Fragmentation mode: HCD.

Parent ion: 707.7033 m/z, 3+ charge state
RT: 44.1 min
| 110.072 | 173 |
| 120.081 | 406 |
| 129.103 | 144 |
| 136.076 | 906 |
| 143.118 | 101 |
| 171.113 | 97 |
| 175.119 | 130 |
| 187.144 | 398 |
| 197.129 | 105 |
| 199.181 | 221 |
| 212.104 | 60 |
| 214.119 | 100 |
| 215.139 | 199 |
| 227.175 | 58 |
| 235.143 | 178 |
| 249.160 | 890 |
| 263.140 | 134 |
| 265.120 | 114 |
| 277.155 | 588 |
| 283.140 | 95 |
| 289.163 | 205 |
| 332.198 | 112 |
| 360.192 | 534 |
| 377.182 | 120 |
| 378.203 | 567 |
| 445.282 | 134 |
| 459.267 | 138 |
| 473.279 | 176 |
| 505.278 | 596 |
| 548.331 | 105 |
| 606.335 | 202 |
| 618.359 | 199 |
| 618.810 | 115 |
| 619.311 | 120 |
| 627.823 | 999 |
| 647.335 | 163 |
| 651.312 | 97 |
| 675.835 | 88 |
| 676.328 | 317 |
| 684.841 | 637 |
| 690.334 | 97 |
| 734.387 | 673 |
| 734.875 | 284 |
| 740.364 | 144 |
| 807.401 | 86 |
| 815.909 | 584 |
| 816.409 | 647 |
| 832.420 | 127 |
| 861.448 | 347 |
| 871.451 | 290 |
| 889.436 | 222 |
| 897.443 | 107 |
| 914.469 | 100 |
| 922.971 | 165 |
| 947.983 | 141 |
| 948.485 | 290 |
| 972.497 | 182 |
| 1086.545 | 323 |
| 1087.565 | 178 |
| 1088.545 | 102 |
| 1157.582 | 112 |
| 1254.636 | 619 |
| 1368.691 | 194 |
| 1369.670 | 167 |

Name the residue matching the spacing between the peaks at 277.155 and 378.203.
The step is 101.048; threonine (T) has residue mass 101.048 and matches it.

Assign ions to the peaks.
- 175.119: y1 +R
- 289.163: y3 +GG
- 459.267: y5 +AV
- 606.335: y6 +F
- 734.387: y7 +Q
- 871.451: y8 +H
- 972.497: y9 +T
- 1086.545: y10 +N
- 1157.582: y11 +A
- 1254.636: y12 +P
- 627.823: y12 2+
- 1368.691: y13 +N
- 684.841: y13 2+
- 815.909: y15 2+ +YV
- 922.971: y17 2+ +TI
- 277.155: b2 +LY
- 378.203: b3 +T
- 618.810: y12-H2O 2+
- 619.311: y12-NH3 2+
- 675.835: y13-H2O 2+
- 676.328: y13-NH3 2+
- 807.401: y15-NH3 2+
- 914.469: y17-NH3 2+
- 360.192: b3-H2O
- 473.279: b4-H2O
- 249.160: a2
- 143.118: AV-CO internal
- 171.113: AV internal
- 187.144: TI-CO internal
- 197.129: TI-H2O internal
- 212.104: NP internal
- 214.119: VN internal
- 215.139: TI internal
- 235.143: YV-CO internal
- 263.140: YV internal
- 265.120: YT internal
- 283.140: NPA internal
- 377.182: YVN internal
- 110.072: imm. H
- 120.081: imm. F
- 136.076: imm. Y
- 816.409: y15 2+ 13C

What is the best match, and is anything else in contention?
{"LYTIYVNPANTHQFAVGGR": 0.99}

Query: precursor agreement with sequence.
Theoretical m/z 707.7007; mass error +3.6 ppm.

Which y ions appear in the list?
y1, y3, y5, y6, y7, y8, y9, y10, y11, y12, y13, y15 and y17.

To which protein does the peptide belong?
DDB1- and CUL4-associated factor 8 (DCAF8, Q5TAQ9), residues 334 to 352.

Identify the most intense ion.
Ion y12 2+ is the peak at m/z 627.823: the last 12 residues (PANTHQFAVGGR), charge 2+.